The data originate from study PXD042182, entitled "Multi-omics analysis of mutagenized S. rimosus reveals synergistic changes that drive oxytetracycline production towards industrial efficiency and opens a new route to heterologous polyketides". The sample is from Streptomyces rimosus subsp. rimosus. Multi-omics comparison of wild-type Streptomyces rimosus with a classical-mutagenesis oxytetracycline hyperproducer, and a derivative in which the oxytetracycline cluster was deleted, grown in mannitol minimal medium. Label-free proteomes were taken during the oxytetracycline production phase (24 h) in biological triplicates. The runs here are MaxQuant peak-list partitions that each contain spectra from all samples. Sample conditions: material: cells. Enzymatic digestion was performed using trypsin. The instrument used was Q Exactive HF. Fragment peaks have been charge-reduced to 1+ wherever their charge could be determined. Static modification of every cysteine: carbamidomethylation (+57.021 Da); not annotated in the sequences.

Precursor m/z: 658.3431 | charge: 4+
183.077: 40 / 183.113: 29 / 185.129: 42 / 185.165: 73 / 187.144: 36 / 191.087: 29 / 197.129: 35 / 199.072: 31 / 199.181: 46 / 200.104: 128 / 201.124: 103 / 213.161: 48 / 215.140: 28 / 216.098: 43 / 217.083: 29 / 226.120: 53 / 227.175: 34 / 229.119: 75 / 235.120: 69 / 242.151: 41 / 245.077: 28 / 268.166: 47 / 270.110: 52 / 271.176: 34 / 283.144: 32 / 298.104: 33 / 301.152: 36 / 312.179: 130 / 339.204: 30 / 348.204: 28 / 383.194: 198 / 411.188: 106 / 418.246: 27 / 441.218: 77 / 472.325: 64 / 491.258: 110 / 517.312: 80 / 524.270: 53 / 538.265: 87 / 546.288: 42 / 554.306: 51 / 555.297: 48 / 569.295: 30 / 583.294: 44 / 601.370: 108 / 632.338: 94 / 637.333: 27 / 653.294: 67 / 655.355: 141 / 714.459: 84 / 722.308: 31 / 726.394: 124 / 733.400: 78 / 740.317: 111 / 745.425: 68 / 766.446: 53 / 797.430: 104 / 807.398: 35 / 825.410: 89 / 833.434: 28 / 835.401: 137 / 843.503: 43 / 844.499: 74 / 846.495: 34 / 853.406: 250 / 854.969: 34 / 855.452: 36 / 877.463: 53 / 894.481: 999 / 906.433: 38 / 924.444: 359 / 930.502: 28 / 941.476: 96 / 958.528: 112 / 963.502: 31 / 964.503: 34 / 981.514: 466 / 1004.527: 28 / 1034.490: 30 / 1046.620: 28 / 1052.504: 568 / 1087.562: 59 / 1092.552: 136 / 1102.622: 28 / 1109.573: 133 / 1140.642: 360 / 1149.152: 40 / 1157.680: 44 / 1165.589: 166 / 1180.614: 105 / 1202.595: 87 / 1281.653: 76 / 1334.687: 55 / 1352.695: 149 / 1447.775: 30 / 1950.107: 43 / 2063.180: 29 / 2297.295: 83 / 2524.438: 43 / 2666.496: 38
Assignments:
312.179 → y2 +HR
441.218 → y3 +E
554.306 → y4 +L
655.355 → y5 +T
726.394 → y6 +A
797.430 → y7 +A
894.481 → y8 +P
981.514 → y9 +S
491.258 → y9(2+)
1109.573 → y10 +Q
555.297 → y10(2+)
1180.614 → y11 +A
1281.653 → y12 +T
1352.695 → y13 +A
733.400 → y14(2+) +L
217.083 → b2 +DT
538.265 → b5 +AIH
653.294 → b6 +D
740.317 → b7 +S
853.406 → b8 +L
924.444 → b9 +A
1052.504 → b10 +Q
1165.589 → b11 +L
583.294 → b11(2+)
877.463 → y8-17
963.502 → y9-18
1092.552 → y10-17
546.288 → y10-18(2+)
1334.687 → y13-18
1447.775 → y14-18
199.072 → b2-18
270.110 → b3-18
383.194 → b4-18
722.308 → b7-18
835.401 → b8-18
906.433 → b9-18
1034.490 → b10-18
825.410 → a8
183.113 → int. SL-18
185.129 → int. AI
187.144 → int. TL-28
197.129 → int. TL-18
199.181 → int. LL-28
200.104 → int. AQ
201.124 → int. SL
215.140 → int. TL
216.098 → int. QS
227.175 → int. LL
242.151 → int. QL
301.152 → int. TAQ
964.503 → y9-18 M+1
Best match: DTAIHDSLAQLLATAQSPAATLEHR [confident]
Formula: C112H184N34O39
Calculated mass: 2629.3460 Da
Error: -1.0 ppm
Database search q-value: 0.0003
Protein: Phosphoserine phosphatase RsbU (rsbU1, A0ABY3YRT9)
Residues: 786-810
Species: Streptomyces rimosus
Neutral mass: 2629.343 Da
Residues whose order the peaks leave open: D1-T2, A3-H5, H24-R25